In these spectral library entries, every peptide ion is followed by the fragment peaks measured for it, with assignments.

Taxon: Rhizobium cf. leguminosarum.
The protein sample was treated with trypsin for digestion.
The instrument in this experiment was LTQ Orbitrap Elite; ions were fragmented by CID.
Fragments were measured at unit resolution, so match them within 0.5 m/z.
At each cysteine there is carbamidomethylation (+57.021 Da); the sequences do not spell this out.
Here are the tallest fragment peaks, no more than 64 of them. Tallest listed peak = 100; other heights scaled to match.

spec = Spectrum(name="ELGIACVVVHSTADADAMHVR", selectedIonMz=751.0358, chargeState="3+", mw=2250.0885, ions={259.99: 9, 367.07: 14, 377.06: 5, 384.94: 6, 394.98: 12, 411.00: 5, 445.01: 5, 466.03: 8, 491.02: 16, 492.04: 9, 493.01: 5, 501.07: 8, 542.11: (6, "y4"), 587.02: 6, 604.03: 6, 605.12: 6, 613.27: (13, "y5"), 613.76: (13, "y17(3+)"), 614.10: 6, 635.20: 10, 636.11: 8, 655.62: (7, "y12(2+)"), 656.12: 6, 670.19: 20, 670.49: (20, "y19(3+)"), 670.79: 11, 698.19: 8, 705.20: (6, "y13(2+)"), 705.71: 6, 707.84: 6, 708.24: 5, 710.14: 6, 716.19: 24, 728.21: (7, "y6"), 732.24: 8, 732.72: 7, 733.18: 21, 734.17: 6, 739.19: 15, 741.69: 8, 742.09: 7, 799.20: (5, "y7"), 804.25: (17, "y15(2+)"), 804.69: 8, 884.33: (47, "y16(2+)"), 884.70: 28, 885.29: 8, 911.26: 8, 914.26: (9, "y8"), 915.27: (5, "y8+i"), 919.83: (100, "y17(2+)"), 920.23: 92, 921.12: 6, 961.80: 5, 976.34: (6, "y18(2+)"), 985.24: (11, "y9"), 989.32: (5, "b19(2+)"), 996.26: 5, 1004.84: 32, 1005.29: (36, "y19(2+)"), 1029.77: 5, 1030.16: 7, 1039.15: (7, "b20(2+)"), 1059.38: 6})
Posterior probability: 99%